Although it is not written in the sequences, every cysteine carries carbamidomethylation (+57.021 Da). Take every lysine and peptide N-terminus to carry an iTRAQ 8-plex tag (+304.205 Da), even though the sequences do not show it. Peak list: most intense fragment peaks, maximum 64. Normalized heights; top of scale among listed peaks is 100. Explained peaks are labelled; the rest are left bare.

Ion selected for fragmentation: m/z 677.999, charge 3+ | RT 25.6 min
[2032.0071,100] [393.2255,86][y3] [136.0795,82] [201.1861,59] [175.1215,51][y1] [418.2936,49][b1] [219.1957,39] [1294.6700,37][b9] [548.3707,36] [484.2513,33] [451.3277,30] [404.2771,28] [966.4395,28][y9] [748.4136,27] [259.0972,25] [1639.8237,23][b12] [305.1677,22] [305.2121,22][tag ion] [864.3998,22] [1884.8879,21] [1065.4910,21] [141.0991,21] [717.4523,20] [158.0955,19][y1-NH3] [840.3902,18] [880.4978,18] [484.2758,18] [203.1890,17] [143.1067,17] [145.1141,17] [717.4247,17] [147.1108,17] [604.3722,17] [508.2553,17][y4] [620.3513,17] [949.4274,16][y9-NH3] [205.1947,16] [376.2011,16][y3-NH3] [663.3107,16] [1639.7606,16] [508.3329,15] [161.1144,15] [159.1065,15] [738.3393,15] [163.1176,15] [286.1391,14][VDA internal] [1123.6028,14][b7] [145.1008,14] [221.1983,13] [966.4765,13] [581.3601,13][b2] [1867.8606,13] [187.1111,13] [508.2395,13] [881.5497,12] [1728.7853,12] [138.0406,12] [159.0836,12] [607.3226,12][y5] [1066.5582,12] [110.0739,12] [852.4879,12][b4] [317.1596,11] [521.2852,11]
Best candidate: LYRDDVGGNMVDAFR
Probability: 99%
Cleavages seen: 10 of 14; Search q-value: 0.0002; From protein: MHD domain-containing protein (Ahy_A01g003191, A0A445ESM4); Location: 22-36; Protein's organism: Arachis hypogaea; Order not fixed by the main ion series: R3-D4, D5-V6, G8-N9, A13-F14

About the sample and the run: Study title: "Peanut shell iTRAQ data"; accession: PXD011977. Derived from Arachis hypogaea. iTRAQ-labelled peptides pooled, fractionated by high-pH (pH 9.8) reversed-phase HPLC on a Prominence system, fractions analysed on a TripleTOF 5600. Proteolytic enzyme: trypsin. Data acquired on TripleTOF 5600.